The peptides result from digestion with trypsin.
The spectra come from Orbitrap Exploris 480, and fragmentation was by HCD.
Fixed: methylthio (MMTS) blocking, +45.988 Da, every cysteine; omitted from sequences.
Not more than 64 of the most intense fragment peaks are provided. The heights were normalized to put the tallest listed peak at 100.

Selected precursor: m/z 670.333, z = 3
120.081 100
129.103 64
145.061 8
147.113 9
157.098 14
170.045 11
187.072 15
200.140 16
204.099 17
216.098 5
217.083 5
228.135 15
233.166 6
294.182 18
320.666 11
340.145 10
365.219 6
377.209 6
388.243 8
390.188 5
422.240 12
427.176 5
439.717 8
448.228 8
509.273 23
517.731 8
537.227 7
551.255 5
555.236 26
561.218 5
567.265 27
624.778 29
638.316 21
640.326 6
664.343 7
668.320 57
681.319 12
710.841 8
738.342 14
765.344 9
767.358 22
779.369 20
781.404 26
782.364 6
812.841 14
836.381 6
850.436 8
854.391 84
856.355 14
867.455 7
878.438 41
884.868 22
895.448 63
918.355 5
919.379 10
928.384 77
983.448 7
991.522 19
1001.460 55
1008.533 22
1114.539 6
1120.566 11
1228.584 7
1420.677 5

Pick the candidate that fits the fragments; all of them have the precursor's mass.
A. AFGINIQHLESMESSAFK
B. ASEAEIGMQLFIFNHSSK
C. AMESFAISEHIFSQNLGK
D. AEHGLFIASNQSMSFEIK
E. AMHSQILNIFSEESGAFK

Best fit: E

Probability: 99%
Peak identities:
- 120.08: imm(F)
- 129.10: y1-H2O
- 145.06: int SG
- 147.11: y1
- 200.14: int LN-CO
- 216.10: int SQ
- 217.08: int SE
- 228.14: int LN
- 294.18: y2
- 340.15: b3
- 365.22: y3
- 422.24: y4
- 427.18: b4
- 439.72: b8-NH3^2
- 448.23: b8^2
- 509.27: y5
- 537.23: b5-H2O
- 555.24: b5
- 638.32: y6
- 640.33: a6
- 668.32: b6
- 767.36: y7
- 781.40: b7
- 836.38: y8-H2O
- 854.39: y8
- 867.46: a8
- 895.45: b8
- 983.45: y9-H2O
- 1001.46: y9
- 1008.53: b9
- 1114.54: y10
- 1228.58: y11